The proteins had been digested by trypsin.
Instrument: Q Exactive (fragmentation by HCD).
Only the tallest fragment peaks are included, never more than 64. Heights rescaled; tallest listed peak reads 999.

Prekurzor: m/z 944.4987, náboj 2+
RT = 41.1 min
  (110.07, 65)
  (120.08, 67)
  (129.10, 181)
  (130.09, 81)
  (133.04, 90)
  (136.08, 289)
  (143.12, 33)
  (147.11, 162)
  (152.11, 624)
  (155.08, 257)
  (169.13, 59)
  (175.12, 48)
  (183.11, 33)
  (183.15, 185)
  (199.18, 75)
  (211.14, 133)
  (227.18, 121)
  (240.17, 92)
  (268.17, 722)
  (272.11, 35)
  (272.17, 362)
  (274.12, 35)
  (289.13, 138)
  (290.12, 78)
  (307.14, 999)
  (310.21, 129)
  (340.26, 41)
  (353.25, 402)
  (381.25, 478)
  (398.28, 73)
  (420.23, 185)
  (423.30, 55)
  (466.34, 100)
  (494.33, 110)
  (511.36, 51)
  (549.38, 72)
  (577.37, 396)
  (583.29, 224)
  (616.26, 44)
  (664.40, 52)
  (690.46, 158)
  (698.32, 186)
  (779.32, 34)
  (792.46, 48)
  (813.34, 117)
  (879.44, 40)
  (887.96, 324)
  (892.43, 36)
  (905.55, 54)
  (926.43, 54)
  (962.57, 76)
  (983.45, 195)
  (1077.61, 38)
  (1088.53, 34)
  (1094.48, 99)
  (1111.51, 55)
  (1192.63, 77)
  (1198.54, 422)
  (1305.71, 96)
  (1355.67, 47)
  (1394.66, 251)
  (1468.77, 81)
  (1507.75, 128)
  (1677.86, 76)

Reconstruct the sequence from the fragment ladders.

Since the precursor at m/z 944.4987 has charge 2+, its neutral mass is 1886.983 Da.

y series read C-terminus first; origin at water plus a proton (19.018):
y1 147.11: +128.09 = K
y2 307.14: +160.03 = C(+57.02)
y3 420.23: +113.09 = L/I
y4 583.29: +163.06 = Y
y5 698.32: +115.03 = D
y6 813.34: +115.02 = D
y7 926.43: +113.09 = L/I
y8 983.45: +57.02 = G
y9 1111.51: +128.06 = Q
y10 1198.54: +87.03 = S
y(n) 1394.66: +196.12 = possibly P + V (order not shown)
y(n) 1507.75: +113.09 = L/I
y(n) 1677.86: +170.11 = possibly A + V, or G + L/I (order not shown)
Last y ion to whole peptide (MH+): 210.13 = possibly L/I + P (order not shown)

The b series is read from the N-terminus and starts from a proton (1.007):
b2 211.14: +210.13 = possibly L/I + P (order not shown)
b3 268.17: +57.03 = G
b4 381.25: +113.08 = L/I
b5 494.33: +113.08 = L/I
b(n) 690.46: +196.13 = possibly P + V (order not shown)
b(n) 905.55: +215.09 = possibly N + T, or Q + S (order not shown)
b(n) 962.57: +57.02 = G
b(n) 1305.71: +343.14 = a gap of unknown composition
b(n) 1468.77: +163.06 = Y
From the final b ion to the whole peptide (MH+ minus water): 401.21 = a gap of unknown composition

That gives (210.13 Da)GLL(196.13 Da)SQGLDDYLC[Carbamidomethyl]K; these steps do not settle the rest. Leu and Ile weigh the same, so both are written L.

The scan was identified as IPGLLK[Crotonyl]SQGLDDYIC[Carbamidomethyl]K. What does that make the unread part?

IP accounts for the 210.13 gap (calc. 210.137).
K[Crotonyl] accounts for the 196.13 gap (calc. 196.121).
Calculated mass 1886.981 Da; observed 1886.983 Da.

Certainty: near certain
What each peak is:
m/z 129.10: y1-H2O
m/z 130.09: y1-NH3
m/z 133.04: immonium C(cam)
m/z 136.08: immonium Y
m/z 147.11: y1
m/z 155.08: internal PG
m/z 183.15: a2
m/z 199.18: internal LL-CO
m/z 211.14: b2
m/z 227.18: internal LL
m/z 240.17: a3
m/z 268.17: b3
m/z 274.12: internal IC[Carbamidomethyl]
m/z 289.13: y2-H2O
m/z 290.12: y2-NH3
m/z 307.14: y2
m/z 310.21: internal LK[Crotonyl]
m/z 353.25: a4
m/z 381.25: b4
m/z 420.23: y3
m/z 423.30: internal LLK[Crotonyl]
m/z 466.34: a5
m/z 494.33: b5
m/z 577.37: internal PGLLK[Crotonyl]
m/z 583.29: y4
m/z 664.40: internal PGLLK[Crotonyl]S
m/z 690.46: b6
m/z 698.32: y5
m/z 813.34: y6
m/z 879.44: y15-NH3++
m/z 887.96: y15++
m/z 905.55: b8
m/z 926.43: y7
m/z 962.57: b9
m/z 983.45: y8
m/z 1094.48: y9-NH3
m/z 1111.51: y9
m/z 1198.54: y10
m/z 1305.71: b12
m/z 1394.66: y11
m/z 1468.77: b13
m/z 1507.75: y12
m/z 1677.86: y14